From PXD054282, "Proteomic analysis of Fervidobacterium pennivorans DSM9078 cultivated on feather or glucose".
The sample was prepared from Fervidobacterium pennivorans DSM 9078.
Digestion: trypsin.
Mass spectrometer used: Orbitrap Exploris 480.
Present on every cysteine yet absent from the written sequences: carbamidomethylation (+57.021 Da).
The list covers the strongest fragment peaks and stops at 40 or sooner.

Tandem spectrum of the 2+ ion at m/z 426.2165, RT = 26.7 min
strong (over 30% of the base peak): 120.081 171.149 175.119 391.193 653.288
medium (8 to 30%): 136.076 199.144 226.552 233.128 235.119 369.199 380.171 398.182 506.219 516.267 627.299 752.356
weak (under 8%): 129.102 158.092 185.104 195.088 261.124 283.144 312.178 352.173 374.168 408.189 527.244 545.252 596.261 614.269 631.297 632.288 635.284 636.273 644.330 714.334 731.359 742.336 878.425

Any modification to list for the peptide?
No reportable modification.

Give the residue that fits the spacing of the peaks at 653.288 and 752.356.
Here the gap is 99.068, a match for valine (V) with its residue mass of 99.068.

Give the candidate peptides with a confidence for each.
VVFDSER - very strong, 99%

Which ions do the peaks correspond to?
120.081 [F immonium], 158.092 [y1-NH3], 171.149 [a2], 175.119 [y1], 199.144 [b2], 374.168 [y3-NH3], 391.193 [y3], 506.219 [y4], 635.284 [y5-H2O], 653.288 [y5], 752.356 [y6]

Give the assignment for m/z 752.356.
The peak at m/z 752.356 is y6: the last 6 residues (VFDSER), charge 1+.

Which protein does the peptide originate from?
GLUG motif-containing protein (Ferpe_1998, H9UEV3), residues 236 to 242.

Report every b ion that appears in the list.
b2.

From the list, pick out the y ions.
y1, y3, y4, y5 and y6.